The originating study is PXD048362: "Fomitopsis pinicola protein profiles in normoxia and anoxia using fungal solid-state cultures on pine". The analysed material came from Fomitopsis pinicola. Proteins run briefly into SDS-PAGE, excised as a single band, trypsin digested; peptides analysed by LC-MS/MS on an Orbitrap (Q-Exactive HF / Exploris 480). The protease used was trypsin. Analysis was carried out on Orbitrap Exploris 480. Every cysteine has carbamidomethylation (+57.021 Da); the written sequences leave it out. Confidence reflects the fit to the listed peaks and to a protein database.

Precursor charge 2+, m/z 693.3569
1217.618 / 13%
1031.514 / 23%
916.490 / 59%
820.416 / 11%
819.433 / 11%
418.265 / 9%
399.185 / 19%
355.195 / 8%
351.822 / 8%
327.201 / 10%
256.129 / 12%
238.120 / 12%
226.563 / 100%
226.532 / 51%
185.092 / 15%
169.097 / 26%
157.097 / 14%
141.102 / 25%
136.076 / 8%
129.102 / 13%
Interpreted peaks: {"418.265": "y4", "819.433": "y7 +SWQ", "916.490": "y8 +P", "1031.514": "y9 +D", "1217.618": "y11 +SV", "169.097": "b2 +AP", "256.129": "b3 +S", "355.195": "b4 +V", "129.102": "y1-H2O", "238.120": "b3-H2O", "141.102": "a2", "327.201": "a4", "157.097": "internal PS-CO", "185.092": "internal PS", "399.185": "internal PSVD"}
Proposed peptide: APSVDPSWQLGTK
Est. probability: 0.99
PTMs: none | Chemical formula: C62H96N16O20 | Error: +0.4 ppm | Bonds covered: 6 of 12 | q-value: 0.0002 | Precursor neutral mass: 1384.699 Da | Residues whose order the peaks leave open: A1-P2, S7-Q9, L10-K13